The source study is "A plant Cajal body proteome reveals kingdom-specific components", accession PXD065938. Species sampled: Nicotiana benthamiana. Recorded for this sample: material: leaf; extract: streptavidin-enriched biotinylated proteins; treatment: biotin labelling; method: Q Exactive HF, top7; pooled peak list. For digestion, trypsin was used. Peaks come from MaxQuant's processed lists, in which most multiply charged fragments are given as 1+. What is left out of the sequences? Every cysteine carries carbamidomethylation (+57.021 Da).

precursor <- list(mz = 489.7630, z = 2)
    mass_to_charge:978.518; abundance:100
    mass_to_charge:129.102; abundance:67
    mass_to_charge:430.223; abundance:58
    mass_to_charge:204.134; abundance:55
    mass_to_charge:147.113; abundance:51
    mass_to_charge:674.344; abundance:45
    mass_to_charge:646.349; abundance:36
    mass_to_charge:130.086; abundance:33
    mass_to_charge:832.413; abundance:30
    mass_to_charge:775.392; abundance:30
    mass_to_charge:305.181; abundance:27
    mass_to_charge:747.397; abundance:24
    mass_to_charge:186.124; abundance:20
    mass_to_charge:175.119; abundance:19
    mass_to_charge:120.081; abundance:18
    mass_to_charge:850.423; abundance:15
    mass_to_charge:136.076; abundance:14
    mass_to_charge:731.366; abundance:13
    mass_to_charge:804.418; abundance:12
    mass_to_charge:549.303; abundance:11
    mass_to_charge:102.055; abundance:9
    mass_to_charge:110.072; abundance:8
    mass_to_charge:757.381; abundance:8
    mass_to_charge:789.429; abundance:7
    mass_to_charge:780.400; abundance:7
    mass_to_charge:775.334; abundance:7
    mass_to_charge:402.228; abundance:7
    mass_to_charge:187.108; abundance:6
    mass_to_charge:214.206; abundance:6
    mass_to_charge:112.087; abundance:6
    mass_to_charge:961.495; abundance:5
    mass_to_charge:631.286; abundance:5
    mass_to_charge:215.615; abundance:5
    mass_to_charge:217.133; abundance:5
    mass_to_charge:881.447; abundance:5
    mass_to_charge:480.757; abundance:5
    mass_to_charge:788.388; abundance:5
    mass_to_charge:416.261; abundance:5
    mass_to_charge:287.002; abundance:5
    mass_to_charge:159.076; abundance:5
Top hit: RICPFTGK
Conf.: 98%
Lower-ranked matches: none in contention
Modifications: only the fixed ones
Chemical formula: C43H71N13O11S
Calculated monoisotopic mass: 977.5117 Da
Intensity explained: 82%
Cleavages seen: 4 of 7
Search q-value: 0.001
Measured neutral mass: 977.511 Da
Peak assignments:
- prec, 978.518
- y1-H2O, 129.102
- b3, 430.223
- y2, 204.134
- y1, 147.113
- b5, 674.344
- a5, 646.349
- y1-NH3, 130.086
- b7, 832.413
- b6, 775.392
- y3, 305.181
- a6, 747.397
- y2-H2O, 186.124
- imm. F, 120.081
- a7, 804.418
- y5, 549.303
- b6-H2O, 757.381
- a3, 402.228
- y2-NH3, 187.108
- imm. R-NH3, 112.087
- prec-H2O++, 480.757
- int. TG, 159.076